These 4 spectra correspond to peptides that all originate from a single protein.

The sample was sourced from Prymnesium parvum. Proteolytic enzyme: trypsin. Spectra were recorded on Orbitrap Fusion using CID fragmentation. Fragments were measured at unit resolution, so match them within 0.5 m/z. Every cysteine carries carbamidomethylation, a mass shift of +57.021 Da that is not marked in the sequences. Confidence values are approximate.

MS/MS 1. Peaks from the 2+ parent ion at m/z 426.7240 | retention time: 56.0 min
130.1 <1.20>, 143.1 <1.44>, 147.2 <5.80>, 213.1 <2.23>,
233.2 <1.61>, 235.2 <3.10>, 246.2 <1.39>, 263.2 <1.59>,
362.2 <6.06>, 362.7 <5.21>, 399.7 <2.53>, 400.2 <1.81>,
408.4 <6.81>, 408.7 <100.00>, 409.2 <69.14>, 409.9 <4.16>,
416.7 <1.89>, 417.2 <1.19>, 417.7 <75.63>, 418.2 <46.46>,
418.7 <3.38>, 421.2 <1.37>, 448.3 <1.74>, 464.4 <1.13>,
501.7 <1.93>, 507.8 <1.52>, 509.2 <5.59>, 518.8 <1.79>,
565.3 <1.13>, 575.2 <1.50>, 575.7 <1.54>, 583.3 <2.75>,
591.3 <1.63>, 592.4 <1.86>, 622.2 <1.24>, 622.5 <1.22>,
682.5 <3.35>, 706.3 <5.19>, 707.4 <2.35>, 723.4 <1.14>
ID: [+42.0106]-STGTFAVK 0.95
Annotated peaks:
m/z 147.2: y1+
m/z 362.2: y7++
m/z 213.1: b2-H2O+
m/z 417.7: precursor-H2O++

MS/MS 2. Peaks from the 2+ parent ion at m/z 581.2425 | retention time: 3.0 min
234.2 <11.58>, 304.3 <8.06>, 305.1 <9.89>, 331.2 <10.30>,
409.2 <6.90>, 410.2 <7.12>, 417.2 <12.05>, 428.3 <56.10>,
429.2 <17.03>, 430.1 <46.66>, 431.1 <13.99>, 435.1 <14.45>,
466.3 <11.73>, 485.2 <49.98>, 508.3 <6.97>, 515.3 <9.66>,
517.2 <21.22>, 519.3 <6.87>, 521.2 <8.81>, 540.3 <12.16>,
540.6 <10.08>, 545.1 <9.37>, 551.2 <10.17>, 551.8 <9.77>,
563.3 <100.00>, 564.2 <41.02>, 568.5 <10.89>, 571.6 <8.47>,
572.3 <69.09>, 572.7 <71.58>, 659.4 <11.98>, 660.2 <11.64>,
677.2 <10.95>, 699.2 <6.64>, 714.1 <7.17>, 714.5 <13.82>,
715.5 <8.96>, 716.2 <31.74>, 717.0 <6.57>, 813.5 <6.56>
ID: EGGGM[+15.9949]NDGPPSK 0.99
Annotated peaks:
m/z 234.2: y2+
m/z 331.2: y3+
m/z 428.3: y4+
m/z 485.2: y5+
m/z 714.5: y7+
m/z 677.2: b7+
m/z 410.2: y4-H2O+
m/z 430.1: b5-H2O+
m/z 545.1: b6-NH3+
m/z 716.2: b8-H2O+
m/z 572.7: precursor-H2O++
m/z 429.2: y4+ isotope
m/z 431.1: b5-H2O+ isotope

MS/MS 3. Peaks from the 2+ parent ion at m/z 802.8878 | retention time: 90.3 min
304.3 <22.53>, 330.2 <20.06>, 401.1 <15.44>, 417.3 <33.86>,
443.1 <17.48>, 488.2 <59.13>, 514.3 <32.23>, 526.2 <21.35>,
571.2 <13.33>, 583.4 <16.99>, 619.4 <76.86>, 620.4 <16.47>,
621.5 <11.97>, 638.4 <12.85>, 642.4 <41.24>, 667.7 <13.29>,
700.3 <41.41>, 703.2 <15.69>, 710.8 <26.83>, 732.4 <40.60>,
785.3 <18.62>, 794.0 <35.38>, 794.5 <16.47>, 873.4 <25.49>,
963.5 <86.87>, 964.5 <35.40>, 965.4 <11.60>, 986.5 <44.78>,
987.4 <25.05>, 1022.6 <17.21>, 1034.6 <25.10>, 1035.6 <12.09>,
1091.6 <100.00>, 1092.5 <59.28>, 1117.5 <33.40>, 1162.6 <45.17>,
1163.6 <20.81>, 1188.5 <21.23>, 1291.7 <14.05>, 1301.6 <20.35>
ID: IAEEAGACAIMALER 0.99
Annotated peaks:
m/z 304.3: y2+
m/z 417.3: y3+
m/z 488.2: y4+
m/z 619.4: y5+
m/z 732.4: y6+
m/z 963.5: y8+
m/z 1034.6: y9+
m/z 1091.6: y10+
m/z 1162.6: y11+
m/z 1291.7: y12+
m/z 710.8: y13++
m/z 443.1: b4+
m/z 514.3: b5+
m/z 571.2: b6+
m/z 642.4: b7+
m/z 873.4: b9+
m/z 986.5: b10+
m/z 1117.5: b11+
m/z 1188.5: b12+
m/z 1301.6: b13+
m/z 794.0: precursor-H2O++
m/z 620.4: y5+ isotope
m/z 964.5: y8+ isotope
m/z 987.4: b10+ isotope
m/z 1035.6: y9+ isotope
m/z 1092.5: y10+ isotope
m/z 1163.6: y11+ isotope

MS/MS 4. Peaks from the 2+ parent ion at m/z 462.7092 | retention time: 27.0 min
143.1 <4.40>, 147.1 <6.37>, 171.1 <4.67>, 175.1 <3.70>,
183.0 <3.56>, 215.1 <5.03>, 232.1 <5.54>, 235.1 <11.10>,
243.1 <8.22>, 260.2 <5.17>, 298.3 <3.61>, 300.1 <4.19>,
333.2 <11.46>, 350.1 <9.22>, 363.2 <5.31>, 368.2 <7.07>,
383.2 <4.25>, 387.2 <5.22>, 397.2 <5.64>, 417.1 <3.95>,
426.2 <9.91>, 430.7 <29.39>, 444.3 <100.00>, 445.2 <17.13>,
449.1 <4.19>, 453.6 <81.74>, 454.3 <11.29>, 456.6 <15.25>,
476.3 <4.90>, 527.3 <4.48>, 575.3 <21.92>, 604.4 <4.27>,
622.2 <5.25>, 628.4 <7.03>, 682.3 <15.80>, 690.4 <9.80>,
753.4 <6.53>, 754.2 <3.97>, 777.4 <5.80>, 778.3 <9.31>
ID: M[+15.9949]SDPSMIK 0.99
Annotated peaks:
m/z 147.1: y1+
m/z 260.2: y2+
m/z 575.3: y5+
m/z 690.4: y6+
m/z 777.4: y7+
m/z 235.1: b2+
m/z 350.1: b3+
m/z 778.3: b7+
m/z 243.1: y2-NH3+
m/z 453.6: precursor-H2O++

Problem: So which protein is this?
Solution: pyridoxal 5'-phosphate synthase (glutamine hydrolyzing) (AB1Y20_006177, A0AB34J3T8).

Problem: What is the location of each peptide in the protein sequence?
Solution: STGTFAVK (21-28), IAEEAGACAIMALER (51-65), MSDPSMIK (79-86), EGGGMNDGPPSK (309-320).

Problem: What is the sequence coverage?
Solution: They cover 13% of the protein, 43 of its 328 residues.